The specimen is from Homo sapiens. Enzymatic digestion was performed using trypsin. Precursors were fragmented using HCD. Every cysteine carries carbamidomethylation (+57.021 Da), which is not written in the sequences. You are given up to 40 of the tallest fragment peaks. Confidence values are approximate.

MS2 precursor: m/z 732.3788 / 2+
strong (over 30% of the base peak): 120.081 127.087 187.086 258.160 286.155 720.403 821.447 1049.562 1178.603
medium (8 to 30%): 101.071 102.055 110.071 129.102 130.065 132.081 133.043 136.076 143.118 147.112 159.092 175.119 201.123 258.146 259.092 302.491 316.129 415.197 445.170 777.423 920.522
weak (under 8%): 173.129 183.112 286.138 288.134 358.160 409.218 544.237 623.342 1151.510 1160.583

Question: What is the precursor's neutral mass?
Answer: 1462.743 Da, which is the difference m/z − 1.00728 multiplied by 2.

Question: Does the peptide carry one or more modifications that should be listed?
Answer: None to report.

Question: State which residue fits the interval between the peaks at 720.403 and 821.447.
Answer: A difference of 101.044 is observed; it matches threonine (T), residue mass 101.048.

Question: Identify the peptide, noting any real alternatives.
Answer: VWEEVTPLTFSR (99%)

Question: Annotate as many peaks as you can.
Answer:
imm(E)	102.06
imm(F)	120.08
imm(W)	159.09
VT-CO internal	173.13
y1	175.12
VT-H2O internal	183.11
VT internal	201.12
a2	258.16
EE internal	259.09
b2	286.16
WE-CO internal	288.13
WE internal	316.13
EEV internal	358.16
y3	409.22
b3	415.20
WEE internal	445.17
b4	544.24
y6	720.40
y7	821.45
y8	920.52
y9	1049.56
y10-H2O	1160.58
y10	1178.60

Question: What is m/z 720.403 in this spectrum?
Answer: m/z 720.403 is identified as y6, representing the last 6 residues (PLTFSR), charge 1+.

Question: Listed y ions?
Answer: y1, y3, y6, y7, y8, y9 and y10.